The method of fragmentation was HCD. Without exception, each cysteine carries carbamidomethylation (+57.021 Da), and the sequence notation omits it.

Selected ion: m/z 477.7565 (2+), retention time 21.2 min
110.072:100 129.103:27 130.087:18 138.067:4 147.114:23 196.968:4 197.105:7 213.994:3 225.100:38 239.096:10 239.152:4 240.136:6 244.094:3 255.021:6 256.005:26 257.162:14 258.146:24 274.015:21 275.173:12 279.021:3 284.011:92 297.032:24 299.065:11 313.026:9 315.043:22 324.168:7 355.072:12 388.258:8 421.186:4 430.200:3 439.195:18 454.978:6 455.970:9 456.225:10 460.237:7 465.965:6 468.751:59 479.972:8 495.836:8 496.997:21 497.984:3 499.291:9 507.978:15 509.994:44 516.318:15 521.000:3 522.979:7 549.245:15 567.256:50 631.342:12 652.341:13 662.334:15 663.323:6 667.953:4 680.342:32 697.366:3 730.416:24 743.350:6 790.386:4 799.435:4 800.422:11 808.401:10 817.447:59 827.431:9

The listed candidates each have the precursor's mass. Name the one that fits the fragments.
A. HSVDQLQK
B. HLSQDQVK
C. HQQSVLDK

A, peptide HSVDQLQK. Count the b and y ions that match: 13 for A, 3 for B and 3 for C.

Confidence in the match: 0.99
Ions assigned:
y1	147.114
y2	275.173
y3	388.258
y4	516.318
y5	631.342
y6	730.416
y7	817.447
b2	225.100
b3	324.168
b4	439.195
b5	567.256
b6	680.342
b7	808.401
y1-H2O	129.103
y1-NH3	130.087
y2-H2O	257.162
y2-NH3	258.146
y4-NH3	499.291
y7-H2O	799.435
y7-NH3	800.422
b4-H2O	421.186
b5-H2O	549.245
b6-H2O	662.334
b7-H2O	790.386
a2	197.105
a6	652.341
precursor-H2O²⁺	468.751
internal-DQ	244.094
Imm-H	110.072